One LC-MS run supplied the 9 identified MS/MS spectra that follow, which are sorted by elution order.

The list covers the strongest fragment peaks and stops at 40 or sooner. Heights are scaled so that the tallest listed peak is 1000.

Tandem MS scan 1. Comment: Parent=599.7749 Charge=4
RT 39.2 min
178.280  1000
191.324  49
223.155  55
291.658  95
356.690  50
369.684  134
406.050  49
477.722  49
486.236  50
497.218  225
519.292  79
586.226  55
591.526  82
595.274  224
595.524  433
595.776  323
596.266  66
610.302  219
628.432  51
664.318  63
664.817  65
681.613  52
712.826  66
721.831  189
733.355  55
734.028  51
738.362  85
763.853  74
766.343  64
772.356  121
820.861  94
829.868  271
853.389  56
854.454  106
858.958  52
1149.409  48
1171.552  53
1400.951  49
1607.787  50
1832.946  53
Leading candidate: HIMDIQDTDENTEPHTPFQK
Posterior probability: 0.90
Theoretical neutral mass: 2395.0750 Da
Matched peaks: precursor-NH3⁴⁺ at 595.52 | precursor-NH3⁴⁺ M+1 at 595.78 | y(14)²⁺ at 829.87 | b(4) at 497.22 | precursor-H2O⁴⁺ at 595.27 | b(5) at 610.30 | y(12)²⁺ at 721.83 | b(6)²⁺ at 369.68 | y(13)²⁺ at 772.36 | y(7) at 854.45 | y(14)-H2O²⁺ at 820.86 | b(6) at 738.36 | y(4) at 519.29 | y(15)³⁺ at 596.27 | y(12)-H2O²⁺ at 712.83 | y(11)²⁺ M+1 at 664.82 | y(11)²⁺ at 664.32 | b(7) at 853.39 | a(2) at 223.16 | b(8)²⁺ at 477.72

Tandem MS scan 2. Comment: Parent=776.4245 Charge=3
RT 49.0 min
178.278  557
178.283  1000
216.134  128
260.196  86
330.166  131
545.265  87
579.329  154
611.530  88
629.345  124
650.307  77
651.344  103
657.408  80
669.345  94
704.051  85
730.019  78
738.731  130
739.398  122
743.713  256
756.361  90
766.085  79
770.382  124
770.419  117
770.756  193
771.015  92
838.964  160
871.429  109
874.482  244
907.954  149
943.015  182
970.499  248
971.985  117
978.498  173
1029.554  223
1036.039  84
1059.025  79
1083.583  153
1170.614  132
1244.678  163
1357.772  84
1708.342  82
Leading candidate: LSELHAGYVISKDEVNAQILK
Posterior probability: 0.99
Theoretical neutral mass: 2326.2533 Da
Matched peaks: b(9) at 970.50 | y(16)²⁺ at 874.48 | y(9) at 1029.55 | precursor-NH3³⁺ at 770.76 | y(17)²⁺ at 943.02 | y(11) at 1244.68 | y(15)²⁺ at 838.96 | y(10)²⁺ at 579.33 | b(10) at 1083.58 | b(11) at 1170.61 | b(3) at 330.17 | y(20)³⁺ at 738.73 | precursor-H2O³⁺ at 770.42 | b(8) at 871.43 | b(6) at 651.34 | y(2) at 260.20 | y(12) at 1357.77

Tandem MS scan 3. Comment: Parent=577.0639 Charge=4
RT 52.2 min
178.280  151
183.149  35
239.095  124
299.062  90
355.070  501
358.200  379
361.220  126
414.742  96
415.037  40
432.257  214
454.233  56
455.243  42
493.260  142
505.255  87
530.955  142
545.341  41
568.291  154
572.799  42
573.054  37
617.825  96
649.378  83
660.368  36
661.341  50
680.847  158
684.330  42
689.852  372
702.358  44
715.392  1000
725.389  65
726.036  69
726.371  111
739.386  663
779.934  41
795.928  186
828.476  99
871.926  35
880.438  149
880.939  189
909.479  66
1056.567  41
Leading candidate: KVGHTGTLDPEVSGVLPIC[+71.0371]VGR
Posterior probability: 0.90
Matched peaks: y(6) at 715.39 | b(15)²⁺ at 739.39 | y(6)²⁺ at 358.20 | b(14)²⁺ at 689.85 | b(16)²⁺ at 795.93 | b(14)-H2O²⁺ at 680.85 | b(11)²⁺ at 568.29 | b(15)³⁺ at 493.26 | b(16)³⁺ at 530.96 | y(7) at 828.48 | y(7)²⁺ at 414.74 | b(12)²⁺ at 617.83 | y(4) at 505.26 | b(9) at 909.48 | b(13)²⁺ at 661.34 | b(9)²⁺ at 455.24

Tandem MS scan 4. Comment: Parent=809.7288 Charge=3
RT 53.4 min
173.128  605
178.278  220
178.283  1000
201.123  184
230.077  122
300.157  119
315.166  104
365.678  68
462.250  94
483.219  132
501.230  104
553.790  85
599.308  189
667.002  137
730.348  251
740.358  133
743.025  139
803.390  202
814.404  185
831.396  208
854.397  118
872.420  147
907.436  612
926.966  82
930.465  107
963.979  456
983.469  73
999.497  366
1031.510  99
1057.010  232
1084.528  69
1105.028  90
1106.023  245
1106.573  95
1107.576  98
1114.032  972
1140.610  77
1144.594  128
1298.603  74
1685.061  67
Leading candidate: SINDAIADRPDDLTVTMHIC[+71.0371]R
Posterior probability: 0.90
Matched peaks: y(19)²⁺ at 1114.03 | y(15)²⁺ at 907.44 | a(2) at 173.13 | y(16)²⁺ at 963.98 | y(17)²⁺ at 999.50 | y(5) at 730.35 | y(18)²⁺ at 1057.01 | y(6) at 831.40 | y(4) at 599.31 | y(13)²⁺ at 814.40 | b(2) at 201.12 | y(19)³⁺ at 743.03 | b(14)-H2O²⁺ at 740.36 | b(5)-H2O at 483.22 | y(9) at 1144.59 | internal-ND at 230.08 | y(4)²⁺ at 300.16 | y(7) at 930.47 | b(3) at 315.17 | b(5) at 501.23 | y(8) at 1031.51 | y(3) at 462.25 | y(19)-H2O²⁺ at 1105.03 | b(18)²⁺ at 983.47 | y(5)²⁺ at 365.68

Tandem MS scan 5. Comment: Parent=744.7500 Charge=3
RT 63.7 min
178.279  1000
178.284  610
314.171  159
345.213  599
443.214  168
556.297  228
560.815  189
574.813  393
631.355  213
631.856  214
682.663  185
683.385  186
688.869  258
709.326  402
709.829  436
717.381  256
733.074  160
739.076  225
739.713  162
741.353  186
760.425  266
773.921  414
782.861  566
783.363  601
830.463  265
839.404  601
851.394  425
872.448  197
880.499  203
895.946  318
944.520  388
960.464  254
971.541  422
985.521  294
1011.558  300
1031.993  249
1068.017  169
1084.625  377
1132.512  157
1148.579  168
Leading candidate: RGLENLLSQHIDGLIVEPTK
Posterior probability: 0.90
Theoretical neutral mass: 2231.2274 Da
Matched peaks: y(3) at 345.21 | y(9) at 971.54 | b(14)²⁺ at 773.92 | b(10)²⁺ at 574.81 | b(17)²⁺ at 944.52 | y(10) at 1084.63 | b(9) at 1011.56 | b(15)²⁺ at 830.46 | b(12)²⁺ at 688.87 | b(13)²⁺ at 717.38 | y(5)-NH3 at 556.30 | precursor-NH3³⁺ at 739.08 | b(11)²⁺ M+1 at 631.86 | b(11)²⁺ at 631.36 | b(6) at 683.39

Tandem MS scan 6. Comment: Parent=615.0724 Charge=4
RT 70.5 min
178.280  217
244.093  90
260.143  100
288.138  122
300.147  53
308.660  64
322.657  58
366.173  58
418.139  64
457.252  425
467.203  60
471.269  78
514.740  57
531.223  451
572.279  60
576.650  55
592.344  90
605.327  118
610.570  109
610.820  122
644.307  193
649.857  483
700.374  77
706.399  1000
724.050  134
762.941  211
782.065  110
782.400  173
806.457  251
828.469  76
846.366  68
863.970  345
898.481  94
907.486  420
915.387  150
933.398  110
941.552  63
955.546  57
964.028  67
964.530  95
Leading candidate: IC[+71.0371]DQISDSILDEILKKDPNAR
Posterior probability: 0.90
Matched peaks: y(12)²⁺ at 706.40 | y(11)²⁺ at 649.86 | b(4) at 531.22 | y(4) at 457.25 | y(16)²⁺ at 907.49 | y(15)²⁺ at 863.97 | y(14)²⁺ at 806.46 | y(13)²⁺ at 762.94 | b(5) at 644.31 | y(20)³⁺ M+1 at 782.40 | b(8)-H2O at 915.39 | y(19)³⁺ at 724.05 | b(2) at 288.14 | precursor-NH3⁴⁺ at 610.82 | y(16)³⁺ at 605.33 | y(20)³⁺ at 782.07 | b(8) at 933.40 | precursor-H2O⁴⁺ at 610.57 | a(2) at 260.14 | y(17)²⁺ M+1 at 964.53 | y(16)-H2O²⁺ at 898.48 | internal-DQ at 244.09 | y(10)²⁺ at 592.34 | y(12)³⁺ at 471.27 | y(6) at 700.37 | y(7) at 828.47 | b(7) at 846.37 | y(17)²⁺ at 964.03 | internal-C[+71.0371]DQ at 418.14 | y(8) at 941.55 | y(5) at 572.28

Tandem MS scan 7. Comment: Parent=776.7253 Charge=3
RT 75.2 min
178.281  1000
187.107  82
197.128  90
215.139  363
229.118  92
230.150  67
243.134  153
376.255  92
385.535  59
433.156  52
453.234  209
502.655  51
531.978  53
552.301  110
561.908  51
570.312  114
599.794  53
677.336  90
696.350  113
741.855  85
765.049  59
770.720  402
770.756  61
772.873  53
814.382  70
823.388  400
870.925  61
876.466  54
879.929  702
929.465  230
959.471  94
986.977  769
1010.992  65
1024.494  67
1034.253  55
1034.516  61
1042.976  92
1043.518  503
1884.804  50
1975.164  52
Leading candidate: ELIDVLYERFDDLSEDTKK
Posterior probability: 0.90
Theoretical neutral mass: 2327.1533 Da
Matched peaks: y(16)²⁺ at 986.98 | y(14)²⁺ at 879.93 | y(17)²⁺ at 1043.52 | precursor-H2O³⁺ at 770.72 | y(13)²⁺ at 823.39 | a(2) at 215.14 | y(15)²⁺ at 929.47 | b(4)-H2O at 453.23 | b(2) at 243.13 | b(5) at 570.31 | b(5)-H2O at 552.30 | internal-ID at 229.12 | y(3) at 376.26 | y(11)²⁺ at 677.34 | y(12)²⁺ at 741.86 | y(13)-H2O²⁺ at 814.38 | internal-TK at 230.15 | y(17)-H2O²⁺ at 1034.52 | y(14)-H2O²⁺ at 870.93 | internal-SEDT at 433.16

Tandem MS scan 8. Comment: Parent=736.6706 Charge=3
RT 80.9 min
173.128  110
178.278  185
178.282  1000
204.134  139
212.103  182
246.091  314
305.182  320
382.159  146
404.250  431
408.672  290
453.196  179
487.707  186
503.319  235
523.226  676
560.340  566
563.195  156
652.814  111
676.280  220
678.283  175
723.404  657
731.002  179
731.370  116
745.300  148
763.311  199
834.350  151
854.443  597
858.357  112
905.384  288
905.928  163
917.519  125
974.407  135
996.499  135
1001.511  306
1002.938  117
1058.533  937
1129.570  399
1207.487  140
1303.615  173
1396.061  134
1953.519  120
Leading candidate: AC[+71.0371]AMDISAAC[+71.0371]AGFMYGVVTGK
Posterior probability: 0.90
Matched peaks: y(10) at 1058.53 | y(7) at 723.40 | y(8) at 854.44 | y(6) at 560.34 | y(4) at 404.25 | y(11) at 1129.57 | y(3) at 305.18 | b(2) at 246.09 | y(9) at 1001.51 | b(9) at 905.38 | y(5) at 503.32 | b(6) at 676.28 | b(7) at 763.31 | precursor-NH3³⁺ at 731.00 | y(12) at 1303.62 | b(5) at 563.20 | b(8) at 834.35 | b(7)-H2O at 745.30 | b(12) at 1207.49 | y(2) at 204.13

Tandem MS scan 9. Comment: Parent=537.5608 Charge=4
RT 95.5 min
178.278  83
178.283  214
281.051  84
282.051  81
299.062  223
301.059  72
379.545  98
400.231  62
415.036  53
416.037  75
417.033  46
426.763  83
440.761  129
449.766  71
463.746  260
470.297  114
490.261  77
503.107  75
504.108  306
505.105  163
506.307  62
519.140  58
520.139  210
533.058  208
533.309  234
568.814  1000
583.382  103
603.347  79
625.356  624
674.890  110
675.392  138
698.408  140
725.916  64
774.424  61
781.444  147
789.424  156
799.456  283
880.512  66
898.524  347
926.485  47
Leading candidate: KLDLLDTVLPLHWILSDR
Posterior probability: 0.99
Theoretical neutral mass: 2146.2150 Da
Matched peaks: y(9)²⁺ at 568.81 | y(10)²⁺ at 625.36 | b(8) at 898.52 | b(7) at 799.46 | y(7)²⁺ at 463.75 | precursor-NH3⁴⁺ at 533.31 | precursor-H2O⁴⁺ at 533.06 | y(6) at 789.42 | b(7)-H2O at 781.44 | b(6) at 698.41 | y(11)²⁺ M+1 at 675.39 | b(8)-H2O²⁺ at 440.76 | b(4) at 470.30 | y(11)²⁺ at 674.89 | b(5) at 583.38 | y(9)³⁺ at 379.55 | y(5) at 603.35 | y(4) at 490.26 | b(8)²⁺ at 449.77 | b(8)-H2O at 880.51 | b(9)²⁺ at 506.31 | b(7)²⁺ at 400.23 | y(7) at 926.49

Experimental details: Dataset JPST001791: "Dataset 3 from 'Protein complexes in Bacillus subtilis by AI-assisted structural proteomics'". The sample derives from Bacillus subtilis subsp. subtilis str. 168. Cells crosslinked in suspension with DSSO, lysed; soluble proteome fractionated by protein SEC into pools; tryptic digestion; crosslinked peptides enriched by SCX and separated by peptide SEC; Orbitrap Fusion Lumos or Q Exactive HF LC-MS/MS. Conditions of this sample: strain: 168; material: cells, soluble proteome; treatment: in-cell crosslinking with DSSO; extract: crosslinked peptides enriched by cation exchange and size exclusion chromatography. Peptides were produced with trypsin as the protease. The instrument used was Orbitrap Fusion Lumos.